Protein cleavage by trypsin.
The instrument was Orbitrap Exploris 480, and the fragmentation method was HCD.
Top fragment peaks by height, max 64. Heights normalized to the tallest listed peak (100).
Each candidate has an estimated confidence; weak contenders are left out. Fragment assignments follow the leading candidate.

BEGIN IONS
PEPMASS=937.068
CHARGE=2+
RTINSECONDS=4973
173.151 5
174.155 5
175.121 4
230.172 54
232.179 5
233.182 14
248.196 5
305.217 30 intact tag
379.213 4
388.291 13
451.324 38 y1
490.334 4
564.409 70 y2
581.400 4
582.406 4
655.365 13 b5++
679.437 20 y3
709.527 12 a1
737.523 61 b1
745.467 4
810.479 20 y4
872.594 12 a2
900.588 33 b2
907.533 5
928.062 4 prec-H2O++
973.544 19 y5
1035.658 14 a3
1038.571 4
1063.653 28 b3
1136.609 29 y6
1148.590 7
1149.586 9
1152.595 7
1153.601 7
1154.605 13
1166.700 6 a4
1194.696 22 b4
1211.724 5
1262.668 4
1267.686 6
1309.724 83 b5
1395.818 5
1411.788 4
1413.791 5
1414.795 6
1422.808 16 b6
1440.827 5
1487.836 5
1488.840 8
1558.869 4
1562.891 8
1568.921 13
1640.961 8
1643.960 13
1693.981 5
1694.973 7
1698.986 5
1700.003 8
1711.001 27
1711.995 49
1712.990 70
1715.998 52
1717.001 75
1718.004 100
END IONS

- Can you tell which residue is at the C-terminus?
  K = lysine.

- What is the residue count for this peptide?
  The peptide is 7 residues long.

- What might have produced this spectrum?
    (+304.21)-K(+304.21)YYMDLK(+304.21)	very high

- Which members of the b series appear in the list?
  b1, b2, b3, b4, b5 and b6.